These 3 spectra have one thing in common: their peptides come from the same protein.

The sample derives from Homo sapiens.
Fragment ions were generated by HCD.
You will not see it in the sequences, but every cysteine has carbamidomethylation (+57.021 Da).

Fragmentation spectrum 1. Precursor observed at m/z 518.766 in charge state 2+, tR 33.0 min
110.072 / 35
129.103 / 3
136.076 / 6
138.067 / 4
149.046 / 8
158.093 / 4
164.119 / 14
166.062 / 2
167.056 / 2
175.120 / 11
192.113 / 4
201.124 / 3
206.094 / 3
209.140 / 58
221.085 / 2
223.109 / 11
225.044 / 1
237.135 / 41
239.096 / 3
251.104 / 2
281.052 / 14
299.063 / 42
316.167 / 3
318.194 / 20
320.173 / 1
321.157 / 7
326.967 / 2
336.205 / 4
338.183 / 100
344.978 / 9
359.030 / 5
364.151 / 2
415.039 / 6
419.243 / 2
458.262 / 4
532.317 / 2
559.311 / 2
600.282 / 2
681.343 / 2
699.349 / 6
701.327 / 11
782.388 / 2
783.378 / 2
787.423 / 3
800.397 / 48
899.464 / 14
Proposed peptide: HVVTFDYR, 99%
Marked peaks: [(110.072, "H immonium"), (136.076, "Y immonium"), (158.093, "y1-NH3"), (175.120, "y1"), (201.124, "int(VT)"), (209.140, "a2"), (237.135, "b2"), (318.194, "b3-H2O"), (320.173, "y2-H2O"), (321.157, "y2-NH3"), (336.205, "b3"), (338.183, "y2"), (364.151, "int(TFD)"), (419.243, "b4-H2O"), (600.282, "y4"), (681.343, "b6-H2O"), (699.349, "b6"), (701.327, "y5"), (782.388, "y6-H2O"), (800.397, "y6"), (899.464, "y7")]

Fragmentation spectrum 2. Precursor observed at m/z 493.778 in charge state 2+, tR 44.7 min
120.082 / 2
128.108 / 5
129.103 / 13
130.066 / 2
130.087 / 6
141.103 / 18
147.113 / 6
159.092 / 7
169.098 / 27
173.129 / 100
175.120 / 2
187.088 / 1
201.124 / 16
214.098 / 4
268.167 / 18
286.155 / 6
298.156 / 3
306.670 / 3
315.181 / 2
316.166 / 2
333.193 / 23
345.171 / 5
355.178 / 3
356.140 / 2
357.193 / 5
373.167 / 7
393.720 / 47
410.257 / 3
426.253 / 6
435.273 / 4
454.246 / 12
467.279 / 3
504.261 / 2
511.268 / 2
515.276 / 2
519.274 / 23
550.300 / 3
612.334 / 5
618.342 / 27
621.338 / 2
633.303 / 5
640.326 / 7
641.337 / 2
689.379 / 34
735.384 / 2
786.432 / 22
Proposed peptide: TVPAVWWK, 99%
Marked peaks: [(129.103, "y1-H2O"), (130.087, "y1-NH3"), (141.103, "int(PA-CO)"), (147.113, "y1"), (159.092, "W immonium"), (169.098, "int(PA)"), (173.129, "a2"), (201.124, "b2"), (268.167, "int(VPA)"), (286.155, "int(VW)"), (315.181, "y2-H2O"), (316.166, "y2-NH3"), (333.193, "y2"), (345.171, "int(WW-CO)"), (357.193, "int(AVW)"), (373.167, "int(WW)"), (393.720, "y6(2+)"), (454.246, "int(PAVW)"), (519.274, "y3"), (618.342, "y4"), (640.326, "int(PAVWW)"), (689.379, "y5"), (786.432, "y6")]

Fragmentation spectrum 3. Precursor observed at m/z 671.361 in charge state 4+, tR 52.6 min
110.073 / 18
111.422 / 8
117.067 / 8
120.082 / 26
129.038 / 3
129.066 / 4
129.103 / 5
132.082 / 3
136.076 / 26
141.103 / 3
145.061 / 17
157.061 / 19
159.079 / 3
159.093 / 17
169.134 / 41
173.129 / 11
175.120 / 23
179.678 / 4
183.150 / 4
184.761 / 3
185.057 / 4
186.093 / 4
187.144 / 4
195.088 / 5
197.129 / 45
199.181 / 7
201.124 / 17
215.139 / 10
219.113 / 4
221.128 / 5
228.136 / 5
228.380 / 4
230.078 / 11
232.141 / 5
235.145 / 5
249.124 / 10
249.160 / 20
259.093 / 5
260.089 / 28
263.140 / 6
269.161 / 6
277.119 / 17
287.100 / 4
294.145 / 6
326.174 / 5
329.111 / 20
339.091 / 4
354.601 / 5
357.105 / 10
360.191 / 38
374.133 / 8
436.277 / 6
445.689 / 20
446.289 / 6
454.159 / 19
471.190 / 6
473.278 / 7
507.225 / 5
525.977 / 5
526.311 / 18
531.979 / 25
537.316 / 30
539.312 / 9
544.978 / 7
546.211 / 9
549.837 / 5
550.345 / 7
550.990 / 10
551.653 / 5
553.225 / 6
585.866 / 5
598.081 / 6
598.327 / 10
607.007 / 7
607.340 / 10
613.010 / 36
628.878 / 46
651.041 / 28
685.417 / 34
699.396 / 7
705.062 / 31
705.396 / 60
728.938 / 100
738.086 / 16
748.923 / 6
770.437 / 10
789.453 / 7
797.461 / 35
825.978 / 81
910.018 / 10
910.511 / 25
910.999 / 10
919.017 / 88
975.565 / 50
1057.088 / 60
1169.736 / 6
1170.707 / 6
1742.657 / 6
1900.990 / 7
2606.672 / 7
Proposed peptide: SGDNPVYIWGHSLGTGVATNLVRRL, 99%
Marked peaks: [(110.073, "H immonium"), (117.067, "a2"), (136.076, "Y immonium"), (145.061, "b2"), (159.093, "W immonium"), (169.134, "int(PV-CO)"), (173.129, "int(SL-CO)"), (195.088, "int(GH)"), (197.129, "int(PV)"), (201.124, "int(SL)"), (228.136, "int(NL)"), (230.078, "int(DN)"), (235.145, "int(VY-CO)"), (260.089, "b3"), (263.140, "int(VY)"), (287.100, "int(GDN)"), (357.105, "b4-NH3"), (360.191, "int(PVY)"), (374.133, "b4"), (436.277, "y7(2+)"), (454.159, "b5-NH3"), (471.190, "b5"), (473.278, "int(PVYI)"), (531.979, "y15(3+)"), (549.837, "y10(2+)"), (550.990, "y16(3+)"), (553.225, "b6-NH3"), (613.010, "y17(3+)"), (628.878, "y12(2+)"), (685.417, "y13(2+)"), (705.062, "y19(3+)"), (705.396, "y19(3+)+i"), (728.938, "y14(2+)"), (738.086, "y20(3+)"), (770.437, "y21(3+)"), (797.461, "y15(2+)"), (825.978, "y16(2+)"), (910.018, "y17-H2O(2+)"), (910.511, "y17-NH3(2+)"), (919.017, "y17(2+)"), (975.565, "y18(2+)"), (1057.088, "y19(2+)")]

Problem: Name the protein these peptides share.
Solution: Lysophosphatidylserine lipase ABHD12 (ABHD12, Q8N2K0).

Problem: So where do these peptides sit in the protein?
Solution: TVPAVWWK (143-150), HVVTFDYR (199-206), SGDNPVYIWGHSLGTGVATNLVRRL (235-259).

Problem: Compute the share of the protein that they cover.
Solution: Coverage: 41 of 398 residues, 10%.